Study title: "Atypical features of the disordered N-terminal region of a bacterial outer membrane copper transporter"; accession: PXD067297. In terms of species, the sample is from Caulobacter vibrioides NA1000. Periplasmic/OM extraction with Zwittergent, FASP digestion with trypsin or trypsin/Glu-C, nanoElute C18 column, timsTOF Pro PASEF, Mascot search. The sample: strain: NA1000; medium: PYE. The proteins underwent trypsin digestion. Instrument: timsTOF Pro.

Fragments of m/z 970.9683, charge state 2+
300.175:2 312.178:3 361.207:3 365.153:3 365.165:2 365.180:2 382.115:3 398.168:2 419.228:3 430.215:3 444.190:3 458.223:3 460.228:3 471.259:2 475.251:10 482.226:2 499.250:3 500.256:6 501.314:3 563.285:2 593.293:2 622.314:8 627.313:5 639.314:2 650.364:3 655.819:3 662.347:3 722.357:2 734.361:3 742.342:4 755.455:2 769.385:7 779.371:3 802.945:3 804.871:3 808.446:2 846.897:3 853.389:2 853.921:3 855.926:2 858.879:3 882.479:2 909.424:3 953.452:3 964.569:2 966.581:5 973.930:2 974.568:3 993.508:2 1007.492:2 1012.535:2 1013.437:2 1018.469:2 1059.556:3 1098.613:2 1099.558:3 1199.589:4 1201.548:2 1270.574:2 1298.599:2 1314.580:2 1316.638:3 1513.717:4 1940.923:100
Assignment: LGQEAQDTSELFFNDVK
Confidence: almost certain
Mods: none
Elemental formula: C85H129N21O31
Calculated monoisotopic mass: 1939.9163 Da
Precursor mass error: +2.9 ppm
Cleavages seen: 9 of 16
Protein's organism: Caulobacter vibrioides
Measured neutral mass: 1939.922 Da
Residues whose order the peaks leave open: L1-E4, T8-E10, D15-K17
Identified fragments: 1940.923 prec | 475.251 y4 | 622.314 y5 | 769.385 y6 | 627.313 b6 | 742.342 b7 | 1513.717 y13 | 1199.589 y10 | 361.207 y3 | 499.250 b5 | 458.223 y4-17 | 471.259 a5 | 482.226 b5-17 | 882.479 y7 | 993.508 y8-18